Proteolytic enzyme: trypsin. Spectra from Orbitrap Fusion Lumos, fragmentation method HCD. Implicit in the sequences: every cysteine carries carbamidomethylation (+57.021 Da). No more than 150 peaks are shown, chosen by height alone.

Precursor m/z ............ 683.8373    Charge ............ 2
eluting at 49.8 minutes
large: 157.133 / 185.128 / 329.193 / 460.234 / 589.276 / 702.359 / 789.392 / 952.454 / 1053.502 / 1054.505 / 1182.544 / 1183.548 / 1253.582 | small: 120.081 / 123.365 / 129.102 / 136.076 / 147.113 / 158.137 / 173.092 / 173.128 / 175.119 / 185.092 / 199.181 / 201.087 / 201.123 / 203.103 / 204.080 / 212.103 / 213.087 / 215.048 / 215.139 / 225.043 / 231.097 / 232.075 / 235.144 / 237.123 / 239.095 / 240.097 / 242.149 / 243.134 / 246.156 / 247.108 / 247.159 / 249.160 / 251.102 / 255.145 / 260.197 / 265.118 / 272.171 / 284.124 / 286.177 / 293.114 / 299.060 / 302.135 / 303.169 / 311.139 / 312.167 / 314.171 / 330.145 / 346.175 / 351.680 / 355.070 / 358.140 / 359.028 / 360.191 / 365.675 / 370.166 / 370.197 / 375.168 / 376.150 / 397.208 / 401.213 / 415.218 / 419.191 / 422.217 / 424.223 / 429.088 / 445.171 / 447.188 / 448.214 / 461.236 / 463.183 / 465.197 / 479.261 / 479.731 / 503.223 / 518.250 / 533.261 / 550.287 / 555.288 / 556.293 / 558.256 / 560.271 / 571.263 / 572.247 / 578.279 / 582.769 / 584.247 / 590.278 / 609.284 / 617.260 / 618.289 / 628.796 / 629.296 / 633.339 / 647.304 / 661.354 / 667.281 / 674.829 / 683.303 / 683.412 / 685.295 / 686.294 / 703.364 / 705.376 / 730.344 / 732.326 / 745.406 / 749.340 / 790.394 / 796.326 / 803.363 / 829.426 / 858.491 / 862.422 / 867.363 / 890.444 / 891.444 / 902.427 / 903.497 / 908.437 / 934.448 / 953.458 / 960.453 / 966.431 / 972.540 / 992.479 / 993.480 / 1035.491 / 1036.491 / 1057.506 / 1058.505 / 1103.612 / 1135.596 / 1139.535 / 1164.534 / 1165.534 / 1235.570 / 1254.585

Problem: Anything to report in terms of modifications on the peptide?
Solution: No, nothing to report.

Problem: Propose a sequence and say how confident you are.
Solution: IAETYSIEMGPR
Confidence: 99%

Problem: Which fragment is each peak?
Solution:
- 136.076: imm(Y)
- 157.133: a2
- 158.137: a2 M+1
- 173.092: int. AE-28
- 173.128: int. SI-28
- 175.119: y1
- 185.128: b2
- 201.087: int. AE
- 201.123: int. SI
- 203.103: int. ET-28
- 213.087: int. ET-18
- 215.139: int. IE-28
- 231.097: int. ET
- 237.123: int. TY-28
- 243.134: int. IE
- 247.108: int. TY-18
- 251.102: int. YS
- 255.145: y2-17
- 265.118: int. TY
- 272.171: y2
- 284.124: int. AET-18
- 286.177: a3
- 302.135: int. AET
- 312.167: y3-17
- 314.171: b3
- 329.193: y3
- 351.680: y6^2
- 397.208: b4-18
- 415.218: b4
- 460.234: y4
- 461.236: y4 M+1
- 465.197: int. AETY
- 518.250: y9-18^2
- 550.287: a5
- 560.271: b5-18
- 571.263: y5-18
- 572.247: y5-17
- 578.279: b5
- 582.769: y10-18^2
- 589.276: y5
- 590.278: y5 M+1
- 618.289: y11-18^2
- 647.304: b6-18
- 674.829: prec-18^2
- 702.359: y6
- 703.364: y6 M+1
- 789.392: y7
- 790.394: y7 M+1
- 934.448: y8-18
- 952.454: y8
- 953.458: y8 M+1
- 1035.491: y9-18
- 1036.491: y9-18 M+1
- 1053.502: y9
- 1054.505: y9 M+1
- 1164.534: y10-18
- 1165.534: y10-18 M+1
- 1182.544: y10
- 1183.548: y10 M+1
- 1235.570: y11-18
- 1253.582: y11
- 1254.585: y11 M+1

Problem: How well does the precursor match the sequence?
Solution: Taking 683.8372 as the calculated m/z, the error equals +0.1 ppm.